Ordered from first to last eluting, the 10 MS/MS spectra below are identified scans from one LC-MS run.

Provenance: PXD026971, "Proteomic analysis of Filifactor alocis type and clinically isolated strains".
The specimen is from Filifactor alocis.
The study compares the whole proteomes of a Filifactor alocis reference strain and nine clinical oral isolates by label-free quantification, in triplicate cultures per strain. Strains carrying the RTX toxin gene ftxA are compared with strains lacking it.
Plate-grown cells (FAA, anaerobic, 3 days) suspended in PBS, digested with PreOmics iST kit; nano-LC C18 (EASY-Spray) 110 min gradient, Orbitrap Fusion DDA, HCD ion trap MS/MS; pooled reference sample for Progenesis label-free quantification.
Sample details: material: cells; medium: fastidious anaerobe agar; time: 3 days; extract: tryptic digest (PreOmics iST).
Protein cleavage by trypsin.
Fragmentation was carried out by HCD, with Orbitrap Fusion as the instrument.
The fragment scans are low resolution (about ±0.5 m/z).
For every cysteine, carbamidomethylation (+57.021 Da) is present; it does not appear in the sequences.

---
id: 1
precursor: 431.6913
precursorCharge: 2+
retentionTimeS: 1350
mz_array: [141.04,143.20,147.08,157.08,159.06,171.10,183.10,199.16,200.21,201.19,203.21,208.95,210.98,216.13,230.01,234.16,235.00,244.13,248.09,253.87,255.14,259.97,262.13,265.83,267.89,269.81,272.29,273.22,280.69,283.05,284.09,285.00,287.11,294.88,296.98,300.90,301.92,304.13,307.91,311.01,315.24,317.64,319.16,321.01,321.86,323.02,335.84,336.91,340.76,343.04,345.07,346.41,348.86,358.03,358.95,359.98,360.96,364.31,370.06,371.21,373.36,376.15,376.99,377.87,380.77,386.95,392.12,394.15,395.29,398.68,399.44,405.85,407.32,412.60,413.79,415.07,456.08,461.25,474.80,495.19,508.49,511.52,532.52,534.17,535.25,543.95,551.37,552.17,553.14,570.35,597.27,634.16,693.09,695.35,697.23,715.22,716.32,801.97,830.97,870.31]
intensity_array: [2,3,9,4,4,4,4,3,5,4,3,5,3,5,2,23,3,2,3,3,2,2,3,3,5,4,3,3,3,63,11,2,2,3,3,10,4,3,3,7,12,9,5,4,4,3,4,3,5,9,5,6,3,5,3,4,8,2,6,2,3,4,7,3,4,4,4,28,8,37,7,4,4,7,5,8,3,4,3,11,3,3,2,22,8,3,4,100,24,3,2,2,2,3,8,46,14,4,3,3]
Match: FYGTCSK
Assignment confidence: 99%
Mods: only the fixed ones
Intensity explained: 48%
Order taken from the database: none
Labelled peaks: 147.08 = y1; 216.13 = y2-H2O; 234.16 = y2; 283.05 = a2; 311.01 = b2; 376.15 = y3-H2O; 394.15 = y3; 395.29 = y3 iso1; 495.19 = y4; 534.17 = y5-H2O; 552.17 = y5; 553.14 = y5 iso1; 697.23 = y6-H2O; 715.22 = y6

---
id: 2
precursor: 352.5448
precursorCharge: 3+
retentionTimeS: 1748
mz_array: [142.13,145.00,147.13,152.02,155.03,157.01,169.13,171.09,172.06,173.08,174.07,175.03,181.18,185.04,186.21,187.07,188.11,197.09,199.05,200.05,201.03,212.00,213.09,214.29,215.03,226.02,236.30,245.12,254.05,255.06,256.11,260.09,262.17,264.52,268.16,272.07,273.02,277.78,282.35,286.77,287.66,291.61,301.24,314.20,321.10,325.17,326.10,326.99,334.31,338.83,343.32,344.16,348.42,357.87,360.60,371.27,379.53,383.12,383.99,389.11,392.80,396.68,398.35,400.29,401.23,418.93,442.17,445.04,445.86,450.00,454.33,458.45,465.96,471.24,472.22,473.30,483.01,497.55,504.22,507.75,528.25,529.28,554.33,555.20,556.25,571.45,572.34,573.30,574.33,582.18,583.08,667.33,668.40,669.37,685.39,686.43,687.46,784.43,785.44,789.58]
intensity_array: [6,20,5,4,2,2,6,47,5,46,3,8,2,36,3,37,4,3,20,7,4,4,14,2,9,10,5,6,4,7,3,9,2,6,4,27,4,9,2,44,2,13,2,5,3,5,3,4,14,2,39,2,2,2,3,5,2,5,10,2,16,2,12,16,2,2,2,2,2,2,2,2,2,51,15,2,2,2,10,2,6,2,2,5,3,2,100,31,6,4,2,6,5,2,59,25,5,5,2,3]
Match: GDVVLTAKPR
Assignment confidence: 99%
Mods: none
Intensity explained: 53%
Order taken from the database: G1-D2, K8-P9
Labelled peaks: 145.00 = a2; 155.03 = b2-H2O; 173.08 = b2; 175.03 = y1; 272.07 = b3 or y2; 277.78 = y5-H2O 2+; 286.77 = y5 2+; 334.31 = y6-H2O 2+; 343.32 = y6 2+; 392.80 = b8 2+ or y7 2+; 400.29 = y3; 401.23 = y3 iso1; 471.24 = y4; 472.22 = y4 iso1; 572.34 = y5; 573.30 = y5 iso1; 685.39 = y6; 686.43 = y6 iso1

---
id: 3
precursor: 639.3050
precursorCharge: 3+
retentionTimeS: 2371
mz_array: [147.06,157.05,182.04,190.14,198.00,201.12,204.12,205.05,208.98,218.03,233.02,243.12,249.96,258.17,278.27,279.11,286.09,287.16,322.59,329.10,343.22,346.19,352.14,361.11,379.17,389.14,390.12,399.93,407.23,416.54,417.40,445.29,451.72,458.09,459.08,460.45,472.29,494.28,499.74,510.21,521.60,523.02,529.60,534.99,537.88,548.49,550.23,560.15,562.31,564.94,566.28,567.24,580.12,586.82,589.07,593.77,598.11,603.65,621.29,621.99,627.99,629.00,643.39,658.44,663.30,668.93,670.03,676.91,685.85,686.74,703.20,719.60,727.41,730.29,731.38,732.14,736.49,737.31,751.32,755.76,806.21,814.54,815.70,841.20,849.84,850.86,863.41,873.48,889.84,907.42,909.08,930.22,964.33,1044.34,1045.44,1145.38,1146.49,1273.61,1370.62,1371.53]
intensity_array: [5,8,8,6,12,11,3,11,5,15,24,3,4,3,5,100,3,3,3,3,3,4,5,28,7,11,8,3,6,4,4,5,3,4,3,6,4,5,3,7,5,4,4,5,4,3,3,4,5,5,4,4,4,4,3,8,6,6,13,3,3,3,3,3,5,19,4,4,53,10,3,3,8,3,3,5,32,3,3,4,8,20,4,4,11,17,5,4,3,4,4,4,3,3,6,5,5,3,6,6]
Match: GCAGVTPQTHQSALETMK
Assignment confidence: 99%
Mods: only the fixed ones
Intensity explained: 30%
Order taken from the database: G1-C2, Q8-H10, Q11-A13, L14-E15
Labelled peaks: 147.06 = y1; 218.03 = b2; 278.27 = y2; 346.19 = b4; 361.11 = y3-H2O; 379.17 = y3; 445.29 = b5; 621.29 = y5; 643.39 = b7; 685.85 = y12 2+; 736.49 = y13 2+; 806.21 = y15-NH3 2+; 814.54 = y15 2+; 849.84 = y16 2+; 907.42 = y8; 1273.61 = y11; 1370.62 = y12; 1371.53 = y12 iso1

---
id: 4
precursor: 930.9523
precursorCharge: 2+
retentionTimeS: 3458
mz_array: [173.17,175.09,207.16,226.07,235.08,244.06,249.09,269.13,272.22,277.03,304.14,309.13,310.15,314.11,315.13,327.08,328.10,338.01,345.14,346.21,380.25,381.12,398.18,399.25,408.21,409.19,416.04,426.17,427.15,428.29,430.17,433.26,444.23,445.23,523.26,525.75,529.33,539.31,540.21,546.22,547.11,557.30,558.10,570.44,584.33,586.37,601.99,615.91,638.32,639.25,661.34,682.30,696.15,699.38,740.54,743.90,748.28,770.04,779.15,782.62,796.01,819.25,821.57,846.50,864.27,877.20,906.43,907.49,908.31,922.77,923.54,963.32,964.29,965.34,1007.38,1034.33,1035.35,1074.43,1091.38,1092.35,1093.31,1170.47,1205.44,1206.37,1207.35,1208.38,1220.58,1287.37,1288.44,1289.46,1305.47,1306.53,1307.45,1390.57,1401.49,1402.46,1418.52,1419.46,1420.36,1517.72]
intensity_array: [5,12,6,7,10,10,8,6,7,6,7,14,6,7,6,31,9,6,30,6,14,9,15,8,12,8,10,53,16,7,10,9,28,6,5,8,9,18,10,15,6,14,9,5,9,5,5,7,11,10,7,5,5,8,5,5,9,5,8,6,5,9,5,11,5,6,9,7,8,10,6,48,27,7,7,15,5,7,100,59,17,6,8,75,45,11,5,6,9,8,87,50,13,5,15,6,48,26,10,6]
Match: ENTVIVNGAGSASDIEER
Assignment confidence: 99%
Mods: none
Intensity explained: 41%
Order taken from the database: E1-N2
Labelled peaks: 175.09 = y1; 226.07 = b2-H2O; 244.06 = b2; 304.14 = y2; 327.08 = b3-H2O; 345.14 = b3; 416.04 = y3-NH3 or a4; 426.17 = b4-H2O; 433.26 = y3; 444.23 = b4; 445.23 = b4 iso1; 529.33 = a5 or y4-NH3; 539.31 = b5-H2O; 546.22 = y4; 547.11 = y4 iso1; 557.30 = b5; 638.32 = b6-H2O; 661.34 = y5; 748.28 = y6; 819.25 = y7; 906.43 = y8; 907.49 = y8 iso1; 963.32 = y9; 964.29 = y9 iso1; 1034.33 = y10; 1035.35 = y10 iso1; 1074.43 = y11-NH3; 1091.38 = y11; 1092.35 = y11 iso1; 1205.44 = y12

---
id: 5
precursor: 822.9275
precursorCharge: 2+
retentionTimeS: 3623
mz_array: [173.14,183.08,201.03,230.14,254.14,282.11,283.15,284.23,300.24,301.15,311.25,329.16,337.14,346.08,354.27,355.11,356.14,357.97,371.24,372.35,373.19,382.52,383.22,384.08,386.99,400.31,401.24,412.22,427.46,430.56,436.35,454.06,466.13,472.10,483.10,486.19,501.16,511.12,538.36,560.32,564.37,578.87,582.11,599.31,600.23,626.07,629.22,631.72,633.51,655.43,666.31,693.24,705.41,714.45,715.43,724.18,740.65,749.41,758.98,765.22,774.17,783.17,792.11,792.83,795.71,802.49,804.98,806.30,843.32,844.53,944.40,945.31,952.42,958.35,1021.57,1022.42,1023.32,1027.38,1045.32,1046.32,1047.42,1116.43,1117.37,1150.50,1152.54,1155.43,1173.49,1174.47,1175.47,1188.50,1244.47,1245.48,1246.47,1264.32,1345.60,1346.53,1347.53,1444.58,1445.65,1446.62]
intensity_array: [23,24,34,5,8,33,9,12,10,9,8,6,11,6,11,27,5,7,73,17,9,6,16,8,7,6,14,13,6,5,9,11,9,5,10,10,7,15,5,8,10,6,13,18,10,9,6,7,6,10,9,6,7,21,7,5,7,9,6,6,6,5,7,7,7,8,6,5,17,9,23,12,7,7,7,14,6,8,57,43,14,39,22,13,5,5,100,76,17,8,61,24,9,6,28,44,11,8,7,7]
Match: VTVTAGATTEDIDPVR
Assignment confidence: 99%
Mods: none
Intensity explained: 55%
Order taken from the database: V1-T2, E10-D11, P14-R16
Labelled peaks: 173.14 = a2; 183.08 = b2-H2O; 201.03 = b2; 282.11 = b3-H2O; 300.24 = b3; 371.24 = y3; 372.35 = y3 iso1; 383.22 = b4-H2O; 401.24 = b4; 472.10 = b5; 486.19 = y4; 501.16 = a6; 511.12 = b6-H2O; 599.31 = y5; 600.23 = b7; 802.49 = b9; 843.32 = y7; 944.40 = y8; 945.31 = y8 iso1; 1027.38 = y9-H2O; 1045.32 = y9; 1116.43 = y10; 1117.37 = y10 iso1; 1155.43 = y11-H2O; 1173.49 = y11; 1174.47 = y11 iso1; 1244.47 = y12; 1245.48 = y12 iso1; 1345.60 = y13; 1444.58 = y14; 1445.65 = y14 iso1

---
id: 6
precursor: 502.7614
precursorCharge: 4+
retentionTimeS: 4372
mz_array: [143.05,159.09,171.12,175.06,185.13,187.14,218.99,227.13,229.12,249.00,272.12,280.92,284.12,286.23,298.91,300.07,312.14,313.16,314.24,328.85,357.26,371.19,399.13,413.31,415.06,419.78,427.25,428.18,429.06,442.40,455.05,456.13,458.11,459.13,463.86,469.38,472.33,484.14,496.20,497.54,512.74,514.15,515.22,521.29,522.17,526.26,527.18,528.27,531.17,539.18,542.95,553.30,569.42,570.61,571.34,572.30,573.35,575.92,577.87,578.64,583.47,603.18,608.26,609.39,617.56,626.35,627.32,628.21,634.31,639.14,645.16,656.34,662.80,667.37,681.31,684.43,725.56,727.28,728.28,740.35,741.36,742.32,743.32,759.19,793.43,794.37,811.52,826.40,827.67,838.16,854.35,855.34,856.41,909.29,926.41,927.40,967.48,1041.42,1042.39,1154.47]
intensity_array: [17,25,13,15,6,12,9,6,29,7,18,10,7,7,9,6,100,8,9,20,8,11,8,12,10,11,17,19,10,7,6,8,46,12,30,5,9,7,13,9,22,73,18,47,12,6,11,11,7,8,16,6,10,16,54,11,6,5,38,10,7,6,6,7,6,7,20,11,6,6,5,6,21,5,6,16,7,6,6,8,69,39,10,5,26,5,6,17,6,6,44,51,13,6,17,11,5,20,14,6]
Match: DADRIIGLLDANNISDHR
Assignment confidence: 99%
Mods: none
Intensity explained: 60%
Order taken from the database: D1-A2, D3-R4, G7-L8
Labelled peaks: 159.09 = a2; 175.06 = y1; 187.14 = b2; 284.12 = b3-H2O; 286.23 = b5 2+; 312.14 = y2; 314.24 = y5 2+; 371.19 = b7 2+ or y6 2+; 427.25 = y3; 428.18 = y7 2+ or b8 2+; 458.11 = b4; 459.13 = b4 iso1; 463.86 = y8 2+; 496.20 = y4-H2O; 514.15 = y4; 515.22 = y4 iso1; 521.29 = y9 2+; 553.30 = b5-H2O; 571.34 = b5; 572.30 = b5 iso1; 577.87 = y10 2+; 627.32 = y5; 628.21 = y5 iso1; 656.34 = a6; 662.80 = y12 2+; 667.37 = b6-NH3; 684.43 = b6; 741.36 = y6 or b7; 826.40 = a8; 854.35 = b8 or y15 2+; 855.34 = y7; 856.41 = y7 iso1; 926.41 = y8; 927.40 = y8 iso1; 967.48 = b9; 1041.42 = y9; 1042.39 = y9 iso1; 1154.47 = y10

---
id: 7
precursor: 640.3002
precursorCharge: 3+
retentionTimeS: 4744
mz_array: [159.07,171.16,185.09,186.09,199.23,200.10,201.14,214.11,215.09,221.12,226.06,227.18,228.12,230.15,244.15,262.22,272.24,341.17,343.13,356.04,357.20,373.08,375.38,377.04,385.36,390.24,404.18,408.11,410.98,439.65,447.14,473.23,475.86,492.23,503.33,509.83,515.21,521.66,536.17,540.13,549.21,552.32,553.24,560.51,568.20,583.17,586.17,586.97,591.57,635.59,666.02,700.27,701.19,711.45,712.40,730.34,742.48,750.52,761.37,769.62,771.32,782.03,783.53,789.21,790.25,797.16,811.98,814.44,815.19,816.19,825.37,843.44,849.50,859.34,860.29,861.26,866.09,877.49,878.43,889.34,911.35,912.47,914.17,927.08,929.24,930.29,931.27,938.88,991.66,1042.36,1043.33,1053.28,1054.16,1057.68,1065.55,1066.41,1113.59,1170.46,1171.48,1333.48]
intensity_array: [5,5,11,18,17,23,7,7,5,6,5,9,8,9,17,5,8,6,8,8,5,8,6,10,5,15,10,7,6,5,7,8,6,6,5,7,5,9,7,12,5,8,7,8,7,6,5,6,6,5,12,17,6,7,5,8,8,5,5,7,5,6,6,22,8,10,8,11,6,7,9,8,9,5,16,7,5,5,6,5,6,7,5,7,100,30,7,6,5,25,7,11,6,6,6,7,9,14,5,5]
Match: NLGDSVYGAIDNFYQDK
Assignment confidence: 99%
Mods: none
Intensity explained: 40%
Order taken from the database: N1-V6, F13-Y14, D16-K17
Labelled peaks: 200.10 = a2; 244.15 = y2-H2O or b5 2+; 262.22 = y2; 390.24 = y3; 404.18 = b8 2+; 521.66 = y8 2+; 568.20 = b6-H2O; 586.17 = b6; 700.27 = y5; 701.19 = y5 iso1; 797.16 = y6-NH3; 814.44 = y6; 860.29 = b9-NH3; 861.26 = b9-NH3 iso1; 877.49 = b9; 911.35 = y7-H2O; 929.24 = y7; 930.29 = y7 iso1; 1042.36 = y8; 1043.33 = y8 iso1; 1113.59 = y9; 1170.46 = y10; 1171.48 = y10 iso1; 1333.48 = y11

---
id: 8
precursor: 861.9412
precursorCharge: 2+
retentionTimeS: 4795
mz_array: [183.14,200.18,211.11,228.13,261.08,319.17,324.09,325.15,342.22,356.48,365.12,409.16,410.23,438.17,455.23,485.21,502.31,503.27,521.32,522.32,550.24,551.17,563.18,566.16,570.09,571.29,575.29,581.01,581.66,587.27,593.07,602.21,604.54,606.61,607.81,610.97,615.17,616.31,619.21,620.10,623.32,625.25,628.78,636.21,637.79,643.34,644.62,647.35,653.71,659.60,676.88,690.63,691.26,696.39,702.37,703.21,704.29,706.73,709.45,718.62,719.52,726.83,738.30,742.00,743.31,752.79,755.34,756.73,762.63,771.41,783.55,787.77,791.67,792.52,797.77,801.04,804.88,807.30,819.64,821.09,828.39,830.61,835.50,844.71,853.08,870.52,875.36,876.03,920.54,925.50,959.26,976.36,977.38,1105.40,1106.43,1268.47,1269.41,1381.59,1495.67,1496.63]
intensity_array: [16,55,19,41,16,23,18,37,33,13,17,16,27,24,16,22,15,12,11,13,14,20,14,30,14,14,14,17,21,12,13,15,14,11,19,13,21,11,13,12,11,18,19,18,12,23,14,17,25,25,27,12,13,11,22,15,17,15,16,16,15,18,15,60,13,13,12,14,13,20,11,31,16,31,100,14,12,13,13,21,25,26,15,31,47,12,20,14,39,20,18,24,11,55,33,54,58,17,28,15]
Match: QVNIYETMEIQLNK
Assignment confidence: 99%
Mods: none
Intensity explained: 35%
Order taken from the database: M8-E9, Q11-L12, N13-K14
Labelled peaks: 200.18 = a2; 211.11 = b2-NH3; 228.13 = b2; 261.08 = y2; 324.09 = b3-H2O; 325.15 = b3-NH3; 342.22 = b3; 438.17 = b4-NH3 or y7 2+; 455.23 = b4; 485.21 = y4-NH3; 502.31 = y4; 615.17 = y5; 691.26 = y11 2+; 797.77 = y13 2+; 853.08 = p-H2O 2+; 875.36 = y7; 976.36 = y8; 977.38 = y8 iso1; 1105.40 = y9; 1106.43 = y9 iso1; 1268.47 = y10; 1381.59 = y11; 1495.67 = y12; 1496.63 = y12 iso1

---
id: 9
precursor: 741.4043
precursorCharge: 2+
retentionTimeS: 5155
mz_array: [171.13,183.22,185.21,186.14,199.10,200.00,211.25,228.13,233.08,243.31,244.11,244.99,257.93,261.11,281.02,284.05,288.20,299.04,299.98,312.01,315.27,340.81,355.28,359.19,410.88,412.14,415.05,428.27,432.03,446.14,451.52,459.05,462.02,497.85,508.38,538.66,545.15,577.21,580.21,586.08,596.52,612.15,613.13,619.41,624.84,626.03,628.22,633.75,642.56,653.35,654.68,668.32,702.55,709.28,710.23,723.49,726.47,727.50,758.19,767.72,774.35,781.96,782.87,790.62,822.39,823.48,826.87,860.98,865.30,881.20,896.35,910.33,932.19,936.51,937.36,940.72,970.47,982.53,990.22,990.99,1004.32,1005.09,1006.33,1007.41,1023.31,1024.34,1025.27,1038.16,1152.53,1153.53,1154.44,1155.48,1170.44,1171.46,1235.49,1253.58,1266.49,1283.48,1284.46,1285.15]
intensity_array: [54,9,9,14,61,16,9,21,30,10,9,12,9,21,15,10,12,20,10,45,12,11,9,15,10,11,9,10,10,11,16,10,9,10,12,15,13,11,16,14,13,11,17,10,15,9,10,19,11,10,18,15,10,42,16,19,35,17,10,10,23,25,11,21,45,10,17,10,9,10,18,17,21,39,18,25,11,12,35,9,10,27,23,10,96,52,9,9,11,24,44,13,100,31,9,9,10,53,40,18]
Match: VVLFSNIEYELR
Assignment confidence: 99%
Mods: none
Intensity explained: 39%
Order taken from the database: Y9-E10, L11-R12
Labelled peaks: 171.13 = a2; 199.10 = b2; 284.05 = a3; 288.20 = y2; 312.01 = b3; 459.05 = b4; 580.21 = y4; 709.28 = y5; 710.23 = y5 iso1; 822.39 = y6; 823.48 = y6 iso1; 936.51 = y7; 937.36 = y7 iso1; 1023.31 = y8; 1024.34 = y8 iso1; 1170.44 = y9; 1171.46 = y9 iso1; 1283.48 = y10; 1284.46 = y10 iso1

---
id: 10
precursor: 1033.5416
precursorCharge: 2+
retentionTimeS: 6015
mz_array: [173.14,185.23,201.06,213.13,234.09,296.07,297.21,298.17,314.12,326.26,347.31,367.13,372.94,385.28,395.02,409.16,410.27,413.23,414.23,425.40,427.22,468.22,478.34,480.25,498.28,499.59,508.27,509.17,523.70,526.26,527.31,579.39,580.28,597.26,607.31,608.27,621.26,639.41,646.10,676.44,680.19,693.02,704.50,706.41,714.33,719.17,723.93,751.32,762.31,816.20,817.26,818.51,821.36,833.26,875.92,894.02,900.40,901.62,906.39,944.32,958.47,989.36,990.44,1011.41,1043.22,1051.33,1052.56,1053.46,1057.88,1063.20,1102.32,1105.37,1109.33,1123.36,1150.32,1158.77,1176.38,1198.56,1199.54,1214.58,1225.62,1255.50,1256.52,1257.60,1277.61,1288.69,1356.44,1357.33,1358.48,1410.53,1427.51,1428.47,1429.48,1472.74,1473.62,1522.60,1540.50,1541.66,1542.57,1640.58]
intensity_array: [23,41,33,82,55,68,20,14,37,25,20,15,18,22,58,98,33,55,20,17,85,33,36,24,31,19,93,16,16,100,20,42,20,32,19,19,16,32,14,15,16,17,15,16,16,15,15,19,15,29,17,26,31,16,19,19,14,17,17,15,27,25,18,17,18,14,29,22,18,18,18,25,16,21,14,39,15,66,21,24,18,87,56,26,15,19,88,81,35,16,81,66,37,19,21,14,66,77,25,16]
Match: IVITVIATGFDDDVEMISK
Assignment confidence: 99%
Mods: none
Intensity explained: 51%
Order taken from the database: I1-V2, S18-K19
Labelled peaks: 185.23 = a2; 213.13 = b2; 234.09 = y2; 326.26 = b3; 347.31 = y3; 409.16 = b4-H2O; 410.27 = b4-H2O iso1; 427.22 = b4; 478.34 = y4; 498.28 = a5; 508.27 = b5-H2O; 509.17 = b5-H2O iso1; 526.26 = b5; 527.31 = b5 iso1; 607.31 = y5; 621.26 = b6-H2O; 639.41 = b6; 706.41 = y6; 714.33 = y13 2+; 821.36 = y7; 1051.33 = y9; 1198.56 = y10; 1199.54 = y10 iso1; 1255.50 = y11; 1256.52 = y11 iso1; 1356.44 = y12; 1357.33 = y12 iso1; 1410.53 = y13-NH3; 1427.51 = y13; 1428.47 = y13 iso1; 1522.60 = y14-H2O; 1540.50 = y14; 1541.66 = y14 iso1